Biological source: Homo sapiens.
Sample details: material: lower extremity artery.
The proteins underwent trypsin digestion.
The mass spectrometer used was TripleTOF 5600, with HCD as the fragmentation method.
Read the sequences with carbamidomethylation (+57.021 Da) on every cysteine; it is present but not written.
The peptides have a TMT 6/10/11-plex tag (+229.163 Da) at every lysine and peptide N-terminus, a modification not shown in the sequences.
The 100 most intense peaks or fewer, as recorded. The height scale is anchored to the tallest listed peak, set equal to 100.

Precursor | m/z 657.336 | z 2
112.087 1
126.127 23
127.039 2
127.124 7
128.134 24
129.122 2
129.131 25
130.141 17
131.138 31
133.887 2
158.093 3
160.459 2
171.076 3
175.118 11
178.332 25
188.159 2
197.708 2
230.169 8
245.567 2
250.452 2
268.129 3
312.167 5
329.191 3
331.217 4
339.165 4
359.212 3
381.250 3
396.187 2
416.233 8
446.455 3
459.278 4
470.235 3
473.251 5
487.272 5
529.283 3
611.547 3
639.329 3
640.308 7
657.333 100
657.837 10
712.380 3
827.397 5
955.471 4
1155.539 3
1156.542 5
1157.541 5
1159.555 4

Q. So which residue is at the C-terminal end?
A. Arginine (R)

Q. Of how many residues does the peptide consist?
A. Length: 12 residues.

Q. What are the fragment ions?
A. 112.087 immonium R-NH3, 126.127 reporter, 127.124 reporter, 128.134 reporter, 129.131 reporter, 130.141 reporter, 131.138 reporter, 158.093 y1-NH3, 175.118 y1, 230.169 tag ion, 312.167 y3-NH3, 329.191 y3, 331.217 a1, 359.212 b1, 416.233 b2, 459.278 a3, 487.272 b3, 657.333 precursor++, 657.837 precursor++ isotope, 712.380 b6, 827.397 y9

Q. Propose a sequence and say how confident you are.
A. EGAPGAEGSPGR [almost certain, 99%]

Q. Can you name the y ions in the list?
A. y1, y3 and y9.

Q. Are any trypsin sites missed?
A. No missed cleavages.

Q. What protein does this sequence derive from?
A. Collagen alpha-1(I) chain (COL1A1, P02452), residues 1015 to 1026.